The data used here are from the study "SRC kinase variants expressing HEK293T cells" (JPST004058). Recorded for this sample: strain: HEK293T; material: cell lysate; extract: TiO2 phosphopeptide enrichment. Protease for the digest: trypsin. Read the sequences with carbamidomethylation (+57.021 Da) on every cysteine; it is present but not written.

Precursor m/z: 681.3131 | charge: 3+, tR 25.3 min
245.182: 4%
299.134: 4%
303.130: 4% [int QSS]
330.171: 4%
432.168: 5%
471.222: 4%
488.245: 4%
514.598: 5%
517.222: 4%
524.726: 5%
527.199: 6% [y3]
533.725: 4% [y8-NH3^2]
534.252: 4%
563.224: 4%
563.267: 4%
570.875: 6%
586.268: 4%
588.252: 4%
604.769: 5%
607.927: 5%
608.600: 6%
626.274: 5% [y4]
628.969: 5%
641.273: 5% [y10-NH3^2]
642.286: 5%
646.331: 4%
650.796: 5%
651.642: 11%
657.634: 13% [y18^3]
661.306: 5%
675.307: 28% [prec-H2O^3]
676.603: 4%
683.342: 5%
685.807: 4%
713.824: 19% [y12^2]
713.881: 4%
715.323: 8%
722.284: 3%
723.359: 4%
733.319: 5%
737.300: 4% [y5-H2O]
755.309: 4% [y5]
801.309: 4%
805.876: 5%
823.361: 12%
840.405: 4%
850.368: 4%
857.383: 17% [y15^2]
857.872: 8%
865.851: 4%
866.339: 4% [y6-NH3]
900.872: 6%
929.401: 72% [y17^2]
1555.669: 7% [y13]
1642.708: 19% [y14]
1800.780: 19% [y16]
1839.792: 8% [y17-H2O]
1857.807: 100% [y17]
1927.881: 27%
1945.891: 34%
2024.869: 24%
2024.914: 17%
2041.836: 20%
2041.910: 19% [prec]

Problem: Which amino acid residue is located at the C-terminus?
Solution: It is lysine (K).

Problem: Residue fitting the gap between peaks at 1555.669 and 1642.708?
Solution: They sit 87.039 apart, and that matches serine (S) (residue mass 87.032).

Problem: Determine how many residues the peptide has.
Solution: It has 19 residues.

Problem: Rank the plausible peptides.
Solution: AIGSASEGAQSSLQEVY(ph)HK
Certainty: 0.99